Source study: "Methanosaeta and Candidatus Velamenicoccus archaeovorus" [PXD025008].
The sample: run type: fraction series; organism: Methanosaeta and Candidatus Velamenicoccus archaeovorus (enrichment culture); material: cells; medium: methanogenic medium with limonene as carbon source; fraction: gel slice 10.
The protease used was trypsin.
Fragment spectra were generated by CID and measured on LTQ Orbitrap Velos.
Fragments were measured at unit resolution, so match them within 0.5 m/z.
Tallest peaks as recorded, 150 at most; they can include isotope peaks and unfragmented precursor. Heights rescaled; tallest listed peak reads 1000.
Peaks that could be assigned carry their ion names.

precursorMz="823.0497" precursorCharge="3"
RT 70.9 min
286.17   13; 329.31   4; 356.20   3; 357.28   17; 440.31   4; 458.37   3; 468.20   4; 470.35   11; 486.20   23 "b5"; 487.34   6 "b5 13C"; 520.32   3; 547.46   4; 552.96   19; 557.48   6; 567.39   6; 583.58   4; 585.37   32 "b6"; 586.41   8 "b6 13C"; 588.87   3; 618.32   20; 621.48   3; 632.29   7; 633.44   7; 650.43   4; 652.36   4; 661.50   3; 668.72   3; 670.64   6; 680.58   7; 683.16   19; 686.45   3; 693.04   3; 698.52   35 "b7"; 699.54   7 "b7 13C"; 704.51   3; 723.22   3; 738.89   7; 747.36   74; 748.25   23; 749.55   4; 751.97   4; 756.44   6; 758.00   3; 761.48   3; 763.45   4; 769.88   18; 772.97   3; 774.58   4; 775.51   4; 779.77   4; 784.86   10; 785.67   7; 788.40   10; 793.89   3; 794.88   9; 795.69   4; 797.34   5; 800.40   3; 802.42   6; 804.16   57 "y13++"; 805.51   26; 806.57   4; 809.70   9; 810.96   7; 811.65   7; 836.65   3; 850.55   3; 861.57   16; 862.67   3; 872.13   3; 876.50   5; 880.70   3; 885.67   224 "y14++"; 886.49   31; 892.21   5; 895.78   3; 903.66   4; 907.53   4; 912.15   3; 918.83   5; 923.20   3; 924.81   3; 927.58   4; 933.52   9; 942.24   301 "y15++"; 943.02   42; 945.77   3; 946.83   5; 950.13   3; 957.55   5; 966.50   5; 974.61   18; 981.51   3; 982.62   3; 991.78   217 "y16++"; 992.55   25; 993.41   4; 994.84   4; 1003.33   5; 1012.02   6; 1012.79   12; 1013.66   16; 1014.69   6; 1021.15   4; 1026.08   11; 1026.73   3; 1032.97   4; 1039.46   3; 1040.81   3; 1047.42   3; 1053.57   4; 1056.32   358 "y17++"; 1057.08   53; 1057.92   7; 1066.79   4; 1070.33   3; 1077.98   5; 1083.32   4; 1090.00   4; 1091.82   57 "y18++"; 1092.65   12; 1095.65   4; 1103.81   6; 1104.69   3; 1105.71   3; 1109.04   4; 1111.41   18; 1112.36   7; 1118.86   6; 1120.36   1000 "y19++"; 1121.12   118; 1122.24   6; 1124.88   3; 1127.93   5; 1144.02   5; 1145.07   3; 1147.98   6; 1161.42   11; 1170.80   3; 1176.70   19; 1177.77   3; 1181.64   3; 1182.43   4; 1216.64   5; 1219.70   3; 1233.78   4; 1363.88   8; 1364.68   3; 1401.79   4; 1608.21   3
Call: DIGAEVIYLEEMPEEERGEMK (very strong, 99%)
Mods: none
Formula: C105H167N25O39S2
Theoretical neutral mass: 2466.1294 Da
Error: -0.9 ppm
Intensity explained: 67%
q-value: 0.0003